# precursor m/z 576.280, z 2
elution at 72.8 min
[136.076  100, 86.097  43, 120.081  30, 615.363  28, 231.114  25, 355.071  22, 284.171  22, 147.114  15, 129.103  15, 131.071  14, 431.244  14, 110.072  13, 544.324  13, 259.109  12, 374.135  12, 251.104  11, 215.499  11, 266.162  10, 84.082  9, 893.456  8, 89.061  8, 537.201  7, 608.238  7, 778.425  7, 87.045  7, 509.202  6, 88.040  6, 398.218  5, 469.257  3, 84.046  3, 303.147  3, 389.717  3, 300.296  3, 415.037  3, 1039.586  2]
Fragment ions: y1 +K 147.114, y2 +H 284.171, y3 +F 431.244, y4 +L 544.324, y5 +A 615.363, y6 +Y 778.425, y6^2 389.717, y7 +D 893.456, b2 +[Gln->pyro-Glu]-QF 259.109, b3 +D 374.135, b4 +Y 537.201, b5 +A 608.238, y1-H2O 129.103, y2-H2O 266.162, a1 84.046, a2 231.114, a4 509.202, LFH internal 398.218, ALFH internal 469.257, immonium K-NH3 84.082, immonium L/I 86.097, immonium D 88.040, immonium H 110.072, immonium F 120.081, immonium Y 136.076
Best hit: [Gln->pyro-Glu]-QFDYALFHK
Posterior probability: 99%
Modifications: cyclisation to pyroglutamate on the N-terminus
Chemical formula: C57H74N12O14
Calculated mass: 1150.5447 Da
Matched intensity: 83%
Backbone bonds with an ion: 7 of 8
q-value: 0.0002
Protein: Rhoptry-associated protein 2 (PF3D7_0501600, Q8I484)
Protein positions: 314-322
Observed mass: 1150.545 Da
Order taken from the database: Q1-F2

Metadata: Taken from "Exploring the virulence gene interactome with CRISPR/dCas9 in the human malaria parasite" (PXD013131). The analysed material came from Plasmodium falciparum 3D7. Formaldehyde cross-linked ring-stage parasites, nuclear chromatin sonicated, anti-HA immunoprecipitation of dCas9-3HA, on-bead trypsin/LysC digestion, C18 StageTip desalting; nanoLC-MS/MS data-dependent label-free on Q Exactive HF-X. Conditions of this sample: strain: 3D7. Protease for the digest: trypsin. Tandem mass spectra were obtained on Q Exactive HF-X by means of HCD fragmentation.